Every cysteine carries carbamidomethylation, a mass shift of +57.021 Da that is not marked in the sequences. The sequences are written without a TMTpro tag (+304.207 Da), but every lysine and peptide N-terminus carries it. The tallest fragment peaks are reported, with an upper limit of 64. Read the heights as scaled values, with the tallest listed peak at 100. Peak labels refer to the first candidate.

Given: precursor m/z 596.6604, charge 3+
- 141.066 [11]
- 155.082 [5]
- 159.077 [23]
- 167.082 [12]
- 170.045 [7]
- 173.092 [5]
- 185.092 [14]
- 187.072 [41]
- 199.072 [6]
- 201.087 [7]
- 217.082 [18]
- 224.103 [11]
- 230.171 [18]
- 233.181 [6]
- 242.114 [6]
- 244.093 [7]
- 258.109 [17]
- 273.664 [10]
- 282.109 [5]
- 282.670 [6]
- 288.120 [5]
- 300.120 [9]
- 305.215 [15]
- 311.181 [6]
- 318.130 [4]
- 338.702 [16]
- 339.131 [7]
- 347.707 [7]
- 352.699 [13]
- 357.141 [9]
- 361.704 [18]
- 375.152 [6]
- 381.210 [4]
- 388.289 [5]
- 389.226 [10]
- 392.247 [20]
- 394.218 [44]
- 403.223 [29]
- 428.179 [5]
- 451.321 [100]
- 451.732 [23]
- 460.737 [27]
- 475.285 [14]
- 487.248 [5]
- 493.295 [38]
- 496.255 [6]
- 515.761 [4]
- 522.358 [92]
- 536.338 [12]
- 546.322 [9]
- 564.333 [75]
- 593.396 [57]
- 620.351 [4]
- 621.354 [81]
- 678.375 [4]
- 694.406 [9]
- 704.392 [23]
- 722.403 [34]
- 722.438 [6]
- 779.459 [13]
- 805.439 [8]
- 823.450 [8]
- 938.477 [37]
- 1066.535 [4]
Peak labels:
451.32 y1 +K
522.36 y2 +A
593.40 y3 +A
722.44 y4 +E
779.46 y5 +G
392.25 b1 +S
493.30 b2 +T
564.33 b3 +A
621.35 b4 +G
722.40 b5 +T
823.45 b6 +T
938.48 b7 +D
1066.54 b9 +AG
475.29 b2-18
546.32 b3-18
704.39 b5-18
805.44 b6-18
536.34 a3
694.41 a5
141.07 internal-GT-18
155.08 internal-TA-18
159.08 internal-GT
173.09 internal-TA
187.07 internal-DA
199.07 internal-TD-18
201.09 internal-EA
217.08 internal-TD
244.09 internal-DAG
258.11 internal-AGE
288.12 internal-TDA
300.12 internal-TTD-18
318.13 internal-TTD
375.15 internal-GTTD
305.22 intact tag
Best candidate: STAGTTDAGEAAK (0.99)
PTMs: only the fixed ones | Calculated monoisotopic mass: 1786.9558 Da | Precursor mass error: +2.0 ppm | Intensity explained: 71% | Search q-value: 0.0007 | Organism: Rattus norvegicus | Order not shown by the fragments: none

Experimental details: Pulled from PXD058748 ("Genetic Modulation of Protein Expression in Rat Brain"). The sample material stems from Rattus norvegicus. Recorded for this sample: material: whole brain. Protein cleavage by trypsin. Instrument: Orbitrap Fusion; fragmentation: HCD.